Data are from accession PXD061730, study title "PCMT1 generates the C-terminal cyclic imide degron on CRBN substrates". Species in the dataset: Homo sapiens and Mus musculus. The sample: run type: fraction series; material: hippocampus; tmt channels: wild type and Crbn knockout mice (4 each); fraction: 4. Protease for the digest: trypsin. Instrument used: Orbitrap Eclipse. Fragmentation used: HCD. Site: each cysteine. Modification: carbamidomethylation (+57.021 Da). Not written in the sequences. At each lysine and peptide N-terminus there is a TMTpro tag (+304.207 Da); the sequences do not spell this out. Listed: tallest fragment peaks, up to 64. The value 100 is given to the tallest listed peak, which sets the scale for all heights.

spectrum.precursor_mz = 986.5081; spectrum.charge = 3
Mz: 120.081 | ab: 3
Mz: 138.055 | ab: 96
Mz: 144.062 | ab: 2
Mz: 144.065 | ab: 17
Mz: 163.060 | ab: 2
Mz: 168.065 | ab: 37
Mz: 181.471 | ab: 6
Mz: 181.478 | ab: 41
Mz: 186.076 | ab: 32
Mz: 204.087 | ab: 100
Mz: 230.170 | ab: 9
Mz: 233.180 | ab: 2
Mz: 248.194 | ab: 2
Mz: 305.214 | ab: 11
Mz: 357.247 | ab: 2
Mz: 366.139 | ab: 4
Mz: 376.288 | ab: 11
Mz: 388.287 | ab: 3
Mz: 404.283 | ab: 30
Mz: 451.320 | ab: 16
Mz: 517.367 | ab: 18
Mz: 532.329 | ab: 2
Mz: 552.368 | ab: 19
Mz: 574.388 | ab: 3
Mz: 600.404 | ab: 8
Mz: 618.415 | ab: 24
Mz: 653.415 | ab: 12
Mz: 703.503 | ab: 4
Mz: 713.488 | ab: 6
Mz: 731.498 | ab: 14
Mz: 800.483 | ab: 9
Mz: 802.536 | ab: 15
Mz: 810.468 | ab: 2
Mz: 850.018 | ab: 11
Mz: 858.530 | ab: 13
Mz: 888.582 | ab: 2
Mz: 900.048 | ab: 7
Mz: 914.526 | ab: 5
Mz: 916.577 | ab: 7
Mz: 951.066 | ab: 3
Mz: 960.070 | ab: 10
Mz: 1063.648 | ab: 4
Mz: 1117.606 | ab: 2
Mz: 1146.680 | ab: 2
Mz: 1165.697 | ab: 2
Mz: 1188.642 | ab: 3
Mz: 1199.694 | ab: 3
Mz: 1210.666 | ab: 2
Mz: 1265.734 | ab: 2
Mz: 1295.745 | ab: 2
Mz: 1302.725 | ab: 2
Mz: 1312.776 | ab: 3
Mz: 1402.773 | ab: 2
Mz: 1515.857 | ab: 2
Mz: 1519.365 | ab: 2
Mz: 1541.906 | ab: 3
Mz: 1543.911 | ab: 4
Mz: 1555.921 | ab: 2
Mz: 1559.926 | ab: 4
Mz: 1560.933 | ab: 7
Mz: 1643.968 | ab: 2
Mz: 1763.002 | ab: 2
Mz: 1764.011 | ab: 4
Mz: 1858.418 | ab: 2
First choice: VLTLANFTTK with an N-glycan of about 1241 Da, composition not settled, fairly confident, 90%
Peak labels:
Mz: 120.081 | ab: 3 | annotation: imm(F)
Mz: 138.055 | ab: 96 | annotation: HexNAc fragment
Mz: 144.062 | ab: 2 | annotation: unassigned
Mz: 144.065 | ab: 17 | annotation: HexNAc fragment
Mz: 163.060 | ab: 2 | annotation: unassigned
Mz: 168.065 | ab: 37 | annotation: HexNAc-2H2O
Mz: 181.471 | ab: 6 | annotation: unassigned
Mz: 181.478 | ab: 41 | annotation: unassigned
Mz: 186.076 | ab: 32 | annotation: HexNAc-H2O
Mz: 204.087 | ab: 100 | annotation: HexNAc
Mz: 230.170 | ab: 9 | annotation: unassigned
Mz: 233.180 | ab: 2 | annotation: unassigned
Mz: 248.194 | ab: 2 | annotation: unassigned
Mz: 305.214 | ab: 11 | annotation: whole tag
Mz: 357.247 | ab: 2 | annotation: unassigned
Mz: 366.139 | ab: 4 | annotation: HexHexNAc
Mz: 376.288 | ab: 11 | annotation: a1
Mz: 388.287 | ab: 3 | annotation: unassigned
Mz: 404.283 | ab: 30 | annotation: b1
Mz: 451.320 | ab: 16 | annotation: y1
Mz: 517.367 | ab: 18 | annotation: b2
Mz: 532.329 | ab: 2 | annotation: unassigned
Mz: 552.368 | ab: 19 | annotation: y2
Mz: 574.388 | ab: 3 | annotation: unassigned
Mz: 600.404 | ab: 8 | annotation: b3-18
Mz: 618.415 | ab: 24 | annotation: b3
Mz: 653.415 | ab: 12 | annotation: y3
Mz: 703.503 | ab: 4 | annotation: a4
Mz: 713.488 | ab: 6 | annotation: b4-18
Mz: 731.498 | ab: 14 | annotation: b4
Mz: 800.483 | ab: 9 | annotation: y4
Mz: 802.536 | ab: 15 | annotation: b5
Mz: 810.468 | ab: 2 | annotation: unassigned
Mz: 850.018 | ab: 11 | annotation: unassigned
Mz: 858.530 | ab: 13 | annotation: Y0(2+)
Mz: 888.582 | ab: 2 | annotation: a6
Mz: 900.048 | ab: 7 | annotation: unassigned
Mz: 914.526 | ab: 5 | annotation: y5
Mz: 916.577 | ab: 7 | annotation: b6
Mz: 951.066 | ab: 3 | annotation: unassigned
Mz: 960.070 | ab: 10 | annotation: Y1(2+)
Mz: 1063.648 | ab: 4 | annotation: b7
Mz: 1117.606 | ab: 2 | annotation: unassigned
Mz: 1146.680 | ab: 2 | annotation: b8-18
Mz: 1165.697 | ab: 2 | annotation: unassigned
Mz: 1188.642 | ab: 3 | annotation: unassigned
Mz: 1199.694 | ab: 3 | annotation: y8
Mz: 1210.666 | ab: 2 | annotation: unassigned
Mz: 1265.734 | ab: 2 | annotation: b9
Mz: 1295.745 | ab: 2 | annotation: y9-17
Mz: 1302.725 | ab: 2 | annotation: unassigned
Mz: 1312.776 | ab: 3 | annotation: y9
Mz: 1402.773 | ab: 2 | annotation: unassigned
Mz: 1515.857 | ab: 2 | annotation: unassigned
Mz: 1519.365 | ab: 2 | annotation: unassigned
Mz: 1541.906 | ab: 3 | annotation: unassigned
Mz: 1543.911 | ab: 4 | annotation: unassigned
Mz: 1555.921 | ab: 2 | annotation: unassigned
Mz: 1559.926 | ab: 4 | annotation: unassigned
Mz: 1560.933 | ab: 7 | annotation: unassigned
Mz: 1643.968 | ab: 2 | annotation: unassigned
Mz: 1763.002 | ab: 2 | annotation: unassigned
Mz: 1764.011 | ab: 4 | annotation: unassigned
Mz: 1858.418 | ab: 2 | annotation: unassigned